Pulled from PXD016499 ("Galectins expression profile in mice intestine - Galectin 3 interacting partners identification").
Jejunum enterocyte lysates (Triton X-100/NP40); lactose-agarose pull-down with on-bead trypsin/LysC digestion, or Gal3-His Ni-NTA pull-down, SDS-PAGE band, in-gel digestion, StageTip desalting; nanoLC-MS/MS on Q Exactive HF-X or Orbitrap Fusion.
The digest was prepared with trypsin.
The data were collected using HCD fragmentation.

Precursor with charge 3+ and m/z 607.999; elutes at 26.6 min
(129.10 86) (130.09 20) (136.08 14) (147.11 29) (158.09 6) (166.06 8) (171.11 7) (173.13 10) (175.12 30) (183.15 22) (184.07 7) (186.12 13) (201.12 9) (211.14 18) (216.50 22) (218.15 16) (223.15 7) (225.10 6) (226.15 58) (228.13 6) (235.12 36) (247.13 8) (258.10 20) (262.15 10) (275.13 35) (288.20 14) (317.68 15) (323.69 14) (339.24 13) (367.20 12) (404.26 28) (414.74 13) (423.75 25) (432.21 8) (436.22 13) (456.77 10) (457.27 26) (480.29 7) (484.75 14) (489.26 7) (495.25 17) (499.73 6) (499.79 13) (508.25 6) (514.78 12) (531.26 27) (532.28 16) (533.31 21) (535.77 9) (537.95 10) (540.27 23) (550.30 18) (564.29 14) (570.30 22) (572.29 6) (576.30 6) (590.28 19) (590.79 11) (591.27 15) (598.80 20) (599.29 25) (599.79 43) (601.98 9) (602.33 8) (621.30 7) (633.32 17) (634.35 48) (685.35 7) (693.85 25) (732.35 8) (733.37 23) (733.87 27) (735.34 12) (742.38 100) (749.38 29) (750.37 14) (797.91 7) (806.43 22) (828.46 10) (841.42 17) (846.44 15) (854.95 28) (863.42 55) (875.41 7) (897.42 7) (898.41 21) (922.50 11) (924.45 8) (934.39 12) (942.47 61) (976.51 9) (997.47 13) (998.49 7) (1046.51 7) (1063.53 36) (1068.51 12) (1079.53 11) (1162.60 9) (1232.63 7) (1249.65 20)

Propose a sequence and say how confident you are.
LPKPHSVSLNDTETRK
How sure: very high

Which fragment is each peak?
742.38 [y13^2+], 129.10 [y1-H2O], 226.15 [int PK], 863.42 [y7], 634.35 [y5], 235.12 [int PH], 1063.53 [y9], 147.11 [y1], 749.38 [y6], 404.26 [y3], 854.95 [y15^2+], 733.87 [y13-NH3^2+], 693.85 [y12^2+], 423.75 [b8^2+], 733.37 [y13-H2O^2+], 806.43 [y14^2+], 570.30 [y15^3+], 183.15 [a2], 533.31 [y4], 130.09 [y1-NH3], 1249.65 [y11], 211.14 [b2], 495.25 [y13^3+], 532.28 [y9^2+], 846.44 [y15-NH3^2+], 317.68 [y5^2+], 339.24 [b3], 414.74 [b8-H2O^2+], 173.13 [int SL-CO], 537.95 [y14^3+], 828.46 [b8-H2O], 201.12 [int SL], 976.51 [y8], 1162.60 [y10], 602.33 [prec-NH3^3+], 432.21 [y7^2+], 732.35 [y6-NH3], 1046.51 [y9-NH3], 1232.63 [y11-NH3], 480.29 [b9^2+], 685.35 [y12-NH3^2+], 797.91 [y14-NH3^2+], 228.13 [int LN], 225.10 [int HS], 508.25 [int PHSVS]